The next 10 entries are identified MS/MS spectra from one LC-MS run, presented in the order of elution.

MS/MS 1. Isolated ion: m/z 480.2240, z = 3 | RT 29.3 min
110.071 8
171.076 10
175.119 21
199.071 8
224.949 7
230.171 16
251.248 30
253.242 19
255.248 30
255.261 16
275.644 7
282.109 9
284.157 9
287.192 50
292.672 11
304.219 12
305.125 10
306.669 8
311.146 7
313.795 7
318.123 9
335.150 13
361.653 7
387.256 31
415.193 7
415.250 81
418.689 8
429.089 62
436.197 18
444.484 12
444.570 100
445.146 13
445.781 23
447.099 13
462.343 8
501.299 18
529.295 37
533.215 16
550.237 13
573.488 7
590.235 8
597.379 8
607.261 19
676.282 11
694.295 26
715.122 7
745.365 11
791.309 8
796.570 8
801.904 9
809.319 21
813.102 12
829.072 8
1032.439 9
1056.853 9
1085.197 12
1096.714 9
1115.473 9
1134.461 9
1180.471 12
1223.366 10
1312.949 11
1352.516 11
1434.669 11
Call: (tmt)-GQNTDSGNTC(cam)R [99%]
Modifications: a TMT 6/10/11-plex tag on the N-terminus and carbamidomethylation on C10 | Elemental formula: C51[13C]4H92N19[15N]O23S | Cleavages seen: 10 of 10 | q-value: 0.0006 | Measured neutral mass: 1437.650 Da | Stretches of unproven order: none
Assignments:
* 175.119 = y1 +R
* 335.150 = y2 +C(cam)
* 436.197 = y3 +T
* 550.237 = y4 +N
* 607.261 = y5 +G
* 694.295 = y6 +S
* 809.319 = y7 +D
* 287.192 = b1 +(tmt)-G
* 415.250 = b2 +Q
* 529.295 = b3 +N
* 745.365 = b5 +TD
* 318.123 = y2-NH3
* 533.215 = y4-NH3
* 590.235 = y5-NH3
* 676.282 = y6-H2O
* 791.309 = y7-H2O
* 1134.461 = y10-H2O
* 387.256 = a2
* 501.299 = a3
* 230.171 = tag ion

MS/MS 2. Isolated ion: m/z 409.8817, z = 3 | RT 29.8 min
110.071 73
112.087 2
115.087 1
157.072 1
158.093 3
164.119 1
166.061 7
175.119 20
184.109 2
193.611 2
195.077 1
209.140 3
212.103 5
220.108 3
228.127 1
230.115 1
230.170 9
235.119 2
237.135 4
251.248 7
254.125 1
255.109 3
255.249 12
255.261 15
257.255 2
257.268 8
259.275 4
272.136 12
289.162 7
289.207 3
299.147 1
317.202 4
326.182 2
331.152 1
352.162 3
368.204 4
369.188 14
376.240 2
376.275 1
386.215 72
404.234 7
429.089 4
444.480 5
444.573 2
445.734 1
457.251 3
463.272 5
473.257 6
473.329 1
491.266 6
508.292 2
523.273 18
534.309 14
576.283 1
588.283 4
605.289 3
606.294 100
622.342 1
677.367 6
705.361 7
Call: (tmt)-SSSDVHPNR [99%]
Modifications: a TMT 6/10/11-plex tag on the N-terminus | Elemental formula: C47[13C]4H83N16[15N]O18 | Cleavages seen: 8 of 8 | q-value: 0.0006 | Measured neutral mass: 1226.623 Da | Stretches of unproven order: none
Assignments:
* 175.119 = y1 +R
* 289.162 = y2 +N
* 386.215 = y3 +P
* 193.611 = y3 2+
* 523.273 = y4 +H
* 622.342 = y5 +V
* 369.188 = y6 2+ +D
* 317.202 = b1 +(tmt)-S
* 404.234 = b2 +S
* 491.266 = b3 +S
* 606.294 = b4 +D
* 705.361 = b5 +V
* 158.093 = y1-NH3
* 272.136 = y2-NH3
* 368.204 = y3-H2O
* 473.257 = b3-H2O
* 588.283 = b4-H2O
* 289.207 = a1
* 376.240 = a2
* 463.272 = a3
* 677.367 = a5
* 184.109 = internal PN-CO
* 209.140 = internal VH-CO
* 212.103 = internal PN
* 235.119 = internal HP
* 237.135 = internal VH
* 352.162 = internal DVH
* 110.071 = imm(H)
* 112.087 = imm(R-NH3)
* 230.170 = tag ion

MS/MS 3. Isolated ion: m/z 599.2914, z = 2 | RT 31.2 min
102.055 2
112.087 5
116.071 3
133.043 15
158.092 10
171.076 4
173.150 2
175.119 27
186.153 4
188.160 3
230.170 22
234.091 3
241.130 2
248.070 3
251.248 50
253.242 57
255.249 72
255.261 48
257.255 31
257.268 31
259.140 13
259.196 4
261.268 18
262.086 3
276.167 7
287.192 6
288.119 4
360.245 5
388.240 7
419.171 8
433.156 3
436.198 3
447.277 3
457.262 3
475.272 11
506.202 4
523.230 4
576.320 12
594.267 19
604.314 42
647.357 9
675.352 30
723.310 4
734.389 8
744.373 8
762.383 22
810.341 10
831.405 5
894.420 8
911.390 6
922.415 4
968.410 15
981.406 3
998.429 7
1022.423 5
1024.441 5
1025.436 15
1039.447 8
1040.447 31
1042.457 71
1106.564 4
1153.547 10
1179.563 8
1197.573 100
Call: (tmt)-GTSEASC(cam)TR [99%]
Modifications: a TMT 6/10/11-plex tag on the N-terminus and carbamidomethylation on C7 | Elemental formula: C43[13C]4H81N14[15N]O19S | Cleavages seen: 8 of 8 | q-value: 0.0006 | Measured neutral mass: 1196.568 Da | Stretches of unproven order: none
Assignments:
* 175.119 = y1 +R
* 276.167 = y2 +T
* 436.198 = y3 +C(cam)
* 523.230 = y4 +S
* 594.267 = y5 +A
* 723.310 = y6 +E
* 810.341 = y7 +S
* 911.390 = y8 +T
* 287.192 = b1 +(tmt)-G
* 388.240 = b2 +T
* 475.272 = b3 +S
* 604.314 = b4 +E
* 675.352 = b5 +A
* 762.383 = b6 +S
* 922.415 = b7 +C(cam)
* 158.092 = y1-NH3
* 259.140 = y2-NH3
* 419.171 = y3-NH3
* 506.202 = y4-NH3
* 457.262 = b3-H2O
* 744.373 = b6-H2O
* 259.196 = a1
* 360.245 = a2
* 447.277 = a3
* 576.320 = a4
* 647.357 = a5
* 734.389 = a6
* 894.420 = a7
* 1197.573 = p
* 288.119 = internal SEA
* 102.055 = imm(E)
* 112.087 = imm(R-NH3)
* 133.043 = imm(C(cam))
* 230.170 = tag ion

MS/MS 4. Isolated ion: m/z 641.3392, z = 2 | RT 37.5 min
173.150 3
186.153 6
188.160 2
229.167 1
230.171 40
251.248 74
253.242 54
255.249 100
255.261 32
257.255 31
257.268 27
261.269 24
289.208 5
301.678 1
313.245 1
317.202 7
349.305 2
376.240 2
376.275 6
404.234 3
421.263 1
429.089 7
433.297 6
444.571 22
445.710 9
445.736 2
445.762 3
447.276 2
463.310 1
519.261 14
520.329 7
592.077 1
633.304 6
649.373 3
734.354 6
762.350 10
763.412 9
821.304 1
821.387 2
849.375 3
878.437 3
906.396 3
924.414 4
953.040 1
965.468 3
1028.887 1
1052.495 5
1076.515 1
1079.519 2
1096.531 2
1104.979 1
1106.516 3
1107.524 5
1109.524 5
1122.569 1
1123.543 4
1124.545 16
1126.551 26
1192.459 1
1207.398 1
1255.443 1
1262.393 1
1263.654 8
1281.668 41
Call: (tmt)-SSDNESGK(tmt) [90%]
Modifications: a TMT 6/10/11-plex tag on the N-terminus and a TMT 6/10/11-plex tag on K8 | Elemental formula: C46[13C]8H90N12[15N]2O21 | Cleavages seen: 7 of 7 | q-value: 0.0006 | Measured neutral mass: 1280.664 Da | Stretches of unproven order: none
Assignments:
* 376.275 = y1 +K(tmt)
* 433.297 = y2 +G
* 520.329 = y3 +S
* 649.373 = y4 +E
* 763.412 = y5 +N
* 878.437 = y6 +D
* 965.468 = y7 +S
* 317.202 = b1 +(tmt)-S
* 404.234 = b2 +S
* 519.261 = b3 +D
* 633.304 = b4 +N
* 762.350 = b5 +E
* 849.375 = b6 +S
* 906.396 = b7 +G
* 289.208 = a1
* 376.240 = a2
* 734.354 = a5
* 821.387 = a6
* 1281.668 = p
* 230.171 = tag ion

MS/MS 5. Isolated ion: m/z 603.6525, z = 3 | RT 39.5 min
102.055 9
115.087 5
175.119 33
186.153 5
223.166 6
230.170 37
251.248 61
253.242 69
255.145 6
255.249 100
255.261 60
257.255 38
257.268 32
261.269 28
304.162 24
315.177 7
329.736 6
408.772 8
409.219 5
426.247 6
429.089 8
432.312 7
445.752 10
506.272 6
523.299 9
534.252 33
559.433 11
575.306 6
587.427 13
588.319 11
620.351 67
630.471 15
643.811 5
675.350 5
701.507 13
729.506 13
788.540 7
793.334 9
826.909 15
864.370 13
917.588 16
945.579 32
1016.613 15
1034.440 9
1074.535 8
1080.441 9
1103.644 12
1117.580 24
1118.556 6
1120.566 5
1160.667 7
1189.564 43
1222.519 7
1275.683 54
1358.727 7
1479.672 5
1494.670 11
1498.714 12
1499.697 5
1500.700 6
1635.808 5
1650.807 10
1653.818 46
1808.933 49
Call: (tmt)-K(tmt)AASEASGDTEER [99%]
Modifications: a TMT 6/10/11-plex tag on the N-terminus and a TMT 6/10/11-plex tag on K1 | Elemental formula: C68[13C]8H127N19[15N]2O29 | Cleavages seen: 11 of 12 | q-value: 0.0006 | Measured neutral mass: 1807.936 Da | Stretches of unproven order: T10-E11
Assignments:
* 175.119 = y1 +R
* 304.162 = y2 +E
* 534.252 = y4 +TE
* 793.334 = y7 +SGD
* 864.370 = y8 +A
* 1080.441 = y10 +SE
* 1222.519 = y12 +AA
* 587.427 = b1 +(tmt)-K(tmt)
* 329.736 = b2 2+ +A
* 729.506 = b3 +A
* 408.772 = b4 2+ +S
* 945.579 = b5 +E
* 1016.613 = b6 +A
* 1103.644 = b7 +S
* 1160.667 = b8 +G
* 1275.683 = b9 +D
* 1358.727 = b10-H2O
* 559.433 = a1
* 630.471 = a2
* 701.507 = a3
* 917.588 = a5
* 1808.933 = p
* 102.055 = imm(E)
* 230.170 = tag ion
Apparently also in the isolation window: (tmt)-SAAESEGGRDPPPGPR/3 at m/z 603.64, with y4 426.247, y5 523.299, b4 588.319, y6 620.351, b5 675.350, b9 1074.535, b10 1189.564

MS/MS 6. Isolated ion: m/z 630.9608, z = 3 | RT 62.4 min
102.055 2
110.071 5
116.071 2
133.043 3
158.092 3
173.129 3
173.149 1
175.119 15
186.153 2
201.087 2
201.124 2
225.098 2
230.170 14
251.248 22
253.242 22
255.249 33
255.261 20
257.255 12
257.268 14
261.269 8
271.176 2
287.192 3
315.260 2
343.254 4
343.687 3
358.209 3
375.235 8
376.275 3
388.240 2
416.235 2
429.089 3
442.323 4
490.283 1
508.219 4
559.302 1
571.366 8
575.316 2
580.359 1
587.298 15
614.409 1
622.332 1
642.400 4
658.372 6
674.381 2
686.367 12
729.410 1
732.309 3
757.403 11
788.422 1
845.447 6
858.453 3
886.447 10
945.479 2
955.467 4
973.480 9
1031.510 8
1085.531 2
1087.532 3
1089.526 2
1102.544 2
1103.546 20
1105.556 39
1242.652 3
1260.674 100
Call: (tmt)-LVEAC(cam)NDQSHSMDR [90%]
Modifications: a TMT 6/10/11-plex tag on the N-terminus and carbamidomethylation on C5 | Elemental formula: C72[13C]4H124N23[15N]O28S2 | Cleavages seen: 8 of 13 | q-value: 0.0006 | Measured neutral mass: 1889.861 Da | Stretches of unproven order: C5-D7, S9-H10, S11-D13
Assignments:
* 175.119 = y1 +R
* 508.219 = y4 +SMD
* 732.309 = y6 +SH
* 343.254 = b1 +(tmt)-L
* 442.323 = b2 +V
* 571.366 = b3 +E
* 642.400 = b4 +A
* 1031.510 = b7 +C(cam)ND
* 158.092 = y1-NH3
* 315.260 = a1
* 614.409 = a4
* 102.055 = imm(E)
* 110.071 = imm(H)
* 133.043 = imm(C(cam))
* 230.170 = tag ion
Apparently also in the isolation window: (tmt)-GEGNVAESIR/2 at m/z 630.84, with y3 375.235, b2 416.235, y5 575.316, b4 587.298, y6 674.381, b5 686.367, b6 757.403, y7 788.422, y8 845.447, b7 886.447, b8 973.480

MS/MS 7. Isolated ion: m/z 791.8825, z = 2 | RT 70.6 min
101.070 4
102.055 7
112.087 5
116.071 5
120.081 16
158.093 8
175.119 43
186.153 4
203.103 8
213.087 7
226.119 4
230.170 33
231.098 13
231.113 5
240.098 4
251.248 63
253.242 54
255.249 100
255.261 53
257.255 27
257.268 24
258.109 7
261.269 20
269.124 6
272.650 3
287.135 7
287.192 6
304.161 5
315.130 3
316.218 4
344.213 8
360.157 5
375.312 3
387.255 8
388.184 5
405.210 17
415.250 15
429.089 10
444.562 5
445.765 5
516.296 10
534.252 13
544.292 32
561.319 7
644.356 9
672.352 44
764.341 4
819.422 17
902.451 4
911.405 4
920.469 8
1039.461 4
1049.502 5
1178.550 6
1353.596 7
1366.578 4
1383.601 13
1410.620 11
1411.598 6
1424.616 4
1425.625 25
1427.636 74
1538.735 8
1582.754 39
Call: (tmt)-GGAEQFTEETER [99%]
Modifications: a TMT 6/10/11-plex tag on the N-terminus | Elemental formula: C63[13C]4H104N17[15N]O26 | Cleavages seen: 11 of 11 | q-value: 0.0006 | Measured neutral mass: 1581.750 Da | Stretches of unproven order: none
Assignments:
* 175.119 = y1 +R
* 304.161 = y2 +E
* 405.210 = y3 +T
* 534.252 = y4 +E
* 764.341 = y6 +TE
* 911.405 = y7 +F
* 1039.461 = y8 +Q
* 287.192 = b1 +(tmt)-G
* 344.213 = b2 +G
* 415.250 = b3 +A
* 544.292 = b4 +E
* 672.352 = b5 +Q
* 819.422 = b6 +F
* 920.469 = b7 +T
* 1049.502 = b8 +E
* 1178.550 = b9 +E
* 158.093 = y1-NH3
* 287.135 = y2-NH3
* 388.184 = y3-NH3
* 902.451 = b7-H2O
* 316.218 = a2
* 387.255 = a3
* 516.296 = a4
* 644.356 = a5
* 1582.754 = p
* 240.098 = internal GAE-H2O
* 258.109 = internal GAE
* 101.070 = imm(Q)
* 102.055 = imm(E)
* 112.087 = imm(R-NH3)
* 120.081 = imm(F)
* 230.170 = tag ion

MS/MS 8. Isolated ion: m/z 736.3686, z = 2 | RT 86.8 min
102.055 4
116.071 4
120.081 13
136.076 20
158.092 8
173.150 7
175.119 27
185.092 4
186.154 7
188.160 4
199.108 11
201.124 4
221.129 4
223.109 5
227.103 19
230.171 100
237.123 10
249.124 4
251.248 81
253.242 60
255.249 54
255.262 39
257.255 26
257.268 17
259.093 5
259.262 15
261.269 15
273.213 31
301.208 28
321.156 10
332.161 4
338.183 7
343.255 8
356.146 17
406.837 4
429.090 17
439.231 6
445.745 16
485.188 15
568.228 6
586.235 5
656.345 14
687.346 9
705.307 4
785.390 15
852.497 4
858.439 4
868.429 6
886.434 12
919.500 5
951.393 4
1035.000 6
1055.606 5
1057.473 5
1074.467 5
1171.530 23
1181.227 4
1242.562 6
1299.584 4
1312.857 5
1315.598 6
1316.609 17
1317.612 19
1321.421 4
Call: (tmt)-APEEETFTYR [99%]
Modifications: a TMT 6/10/11-plex tag on the N-terminus | Elemental formula: C63[13C]4H99N14[15N]O22 | Cleavages seen: 8 of 9 | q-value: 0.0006 | Measured neutral mass: 1470.723 Da | Stretches of unproven order: none
Assignments:
* 175.119 = y1 +R
* 338.183 = y2 +Y
* 439.231 = y3 +T
* 687.346 = y5 +TF
* 1074.467 = y8 +EEE
* 1171.530 = y9 +P
* 301.208 = b1 +(tmt)-A
* 656.345 = b4 +PEE
* 785.390 = b5 +E
* 886.434 = b6 +T
* 158.092 = y1-NH3
* 321.156 = y2-NH3
* 868.429 = b6-H2O
* 273.213 = a1
* 858.439 = a6
* 356.146 = internal PEE
* 485.188 = internal PEEE
* 586.235 = internal PEEET
* 102.055 = imm(E)
* 120.081 = imm(F)
* 136.076 = imm(Y)
* 230.171 = tag ion

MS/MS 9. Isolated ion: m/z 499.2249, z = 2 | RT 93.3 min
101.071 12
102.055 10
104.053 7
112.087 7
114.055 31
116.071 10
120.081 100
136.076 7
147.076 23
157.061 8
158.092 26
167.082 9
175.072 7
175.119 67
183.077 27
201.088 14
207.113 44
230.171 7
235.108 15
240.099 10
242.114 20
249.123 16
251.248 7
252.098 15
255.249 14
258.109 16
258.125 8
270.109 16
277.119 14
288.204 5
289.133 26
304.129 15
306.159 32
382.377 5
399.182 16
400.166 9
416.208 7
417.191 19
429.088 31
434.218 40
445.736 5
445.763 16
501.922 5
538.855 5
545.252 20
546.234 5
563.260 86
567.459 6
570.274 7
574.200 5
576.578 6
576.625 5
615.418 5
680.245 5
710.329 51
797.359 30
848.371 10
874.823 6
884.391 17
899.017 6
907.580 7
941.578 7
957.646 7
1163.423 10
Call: (ac)-ASSFEQMR [99%]
Modifications: acetylation on the N-terminus | Elemental formula: C41H64N12O15S | Cleavages seen: 7 of 7 | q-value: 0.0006 | Measured neutral mass: 996.435 Da | Stretches of unproven order: none
Assignments:
* 175.119 = y1 +R
* 306.159 = y2 +M
* 434.218 = y3 +Q
* 563.260 = y4 +E
* 710.329 = y5 +F
* 797.359 = y6 +S
* 399.182 = y6 2+
* 884.391 = y7 +S
* 114.055 = b1 +(ac)-A
* 201.088 = b2 +S
* 158.092 = y1-NH3
* 289.133 = y2-NH3
* 416.208 = y3-H2O
* 417.191 = y3-NH3
* 545.252 = y4-H2O
* 546.234 = y4-NH3
* 183.077 = b2-H2O
* 270.109 = b3-H2O
* 147.076 = internal SS-CO
* 157.061 = internal SS-H2O
* 175.072 = internal SS
* 207.113 = internal SF-CO
* 235.108 = internal SF
* 240.099 = internal EQ-H2O
* 249.123 = internal FE-CO
* 258.109 = internal EQ
* 277.119 = internal FE
* 101.071 = imm(Q)
* 102.055 = imm(E)
* 104.053 = imm(M)
* 112.087 = imm(R-NH3)
* 120.081 = imm(F)

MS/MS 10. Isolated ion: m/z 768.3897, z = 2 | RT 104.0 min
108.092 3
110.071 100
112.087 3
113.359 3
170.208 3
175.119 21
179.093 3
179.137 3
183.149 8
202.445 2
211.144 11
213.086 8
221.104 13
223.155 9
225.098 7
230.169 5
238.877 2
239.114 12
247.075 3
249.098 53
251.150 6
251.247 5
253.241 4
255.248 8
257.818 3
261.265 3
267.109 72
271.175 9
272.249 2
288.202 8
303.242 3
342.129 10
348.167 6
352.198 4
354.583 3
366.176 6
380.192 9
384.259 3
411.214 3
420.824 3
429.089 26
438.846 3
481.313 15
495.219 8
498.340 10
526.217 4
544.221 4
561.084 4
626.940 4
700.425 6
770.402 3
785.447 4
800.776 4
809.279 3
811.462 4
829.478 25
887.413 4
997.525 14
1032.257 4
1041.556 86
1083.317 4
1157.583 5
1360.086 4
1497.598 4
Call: (ac)-SHLDPDETTPLLR [99%]
Modifications: acetylation on the N-terminus | Elemental formula: C66H106N18O24 | Cleavages seen: 7 of 12 | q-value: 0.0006 | Measured neutral mass: 1534.765 Da | Stretches of unproven order: S1-H2, P5-D6, E7-T9, P10-L11
Assignments:
* 175.119 = y1 +R
* 288.202 = y2 +L
* 498.340 = y4 +PL
* 829.478 = y7 +ETT
* 1041.556 = y9 +PD
* 267.109 = b2 +(ac)-SH
* 380.192 = b3 +L
* 495.219 = b4 +D
* 271.175 = y2-NH3
* 384.259 = y3-NH3
* 481.313 = y4-NH3
* 811.462 = y7-H2O
* 249.098 = b2-H2O
* 239.114 = a2
* 352.198 = a3
* 183.149 = internal PL-CO
* 211.144 = internal PL
* 213.086 = internal DP
* 223.155 = internal HL-CO
* 251.150 = internal HL
* 342.129 = internal PDE
* 366.176 = internal HLD
* 544.221 = internal PDETT
* 110.071 = imm(H)
* 112.087 = imm(R-NH3)

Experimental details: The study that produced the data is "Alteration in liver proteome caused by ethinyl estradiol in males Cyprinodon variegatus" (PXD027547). The material is from Cyprinodon variegatus. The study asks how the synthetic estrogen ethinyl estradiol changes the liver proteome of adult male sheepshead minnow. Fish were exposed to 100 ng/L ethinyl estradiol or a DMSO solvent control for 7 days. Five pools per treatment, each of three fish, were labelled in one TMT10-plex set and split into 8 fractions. Sample details: run type: fraction series; material: liver; sex: male; TMT mix: 5 ethinyl estradiol 100 ng/L pools and 5 solvent control (DMSO) pools; time: 7 days exposure. Digestion was done with trypsin. MS instrument: LTQ Orbitrap Elite.